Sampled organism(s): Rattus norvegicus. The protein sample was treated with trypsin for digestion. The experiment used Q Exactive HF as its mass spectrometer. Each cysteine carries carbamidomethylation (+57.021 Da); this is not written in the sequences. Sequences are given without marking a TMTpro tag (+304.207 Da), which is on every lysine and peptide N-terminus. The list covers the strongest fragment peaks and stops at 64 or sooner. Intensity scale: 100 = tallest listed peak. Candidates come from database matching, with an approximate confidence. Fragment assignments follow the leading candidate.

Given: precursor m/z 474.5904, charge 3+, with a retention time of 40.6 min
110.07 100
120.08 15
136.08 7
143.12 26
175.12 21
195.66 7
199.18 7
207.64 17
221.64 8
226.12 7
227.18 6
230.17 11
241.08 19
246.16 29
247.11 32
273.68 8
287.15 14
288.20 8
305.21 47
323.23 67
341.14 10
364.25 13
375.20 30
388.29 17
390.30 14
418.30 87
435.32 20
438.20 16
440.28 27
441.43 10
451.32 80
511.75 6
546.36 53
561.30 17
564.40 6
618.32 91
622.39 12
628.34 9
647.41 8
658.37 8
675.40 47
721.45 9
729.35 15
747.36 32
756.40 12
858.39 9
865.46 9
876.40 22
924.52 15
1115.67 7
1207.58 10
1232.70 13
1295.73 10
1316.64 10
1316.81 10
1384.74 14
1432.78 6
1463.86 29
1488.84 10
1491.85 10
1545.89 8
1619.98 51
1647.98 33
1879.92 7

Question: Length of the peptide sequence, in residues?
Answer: Number of residues: 10.

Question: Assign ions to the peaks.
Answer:
y6	618.32
b1	418.30
b2	546.36
b3	675.40
intact tag	305.21
y7	747.36
y3	375.20
y2	246.16
y8	876.40
y1	175.12
y5	561.30
y7-H2O	729.35
a1	390.30
y8-H2O	858.39
b3-NH3	658.37
a3	647.41

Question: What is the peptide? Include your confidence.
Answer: LQEEGSVEAR
Certainty: 0.99
Alternative assignments: none in contention

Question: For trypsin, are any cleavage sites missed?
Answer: Missed sites: 0.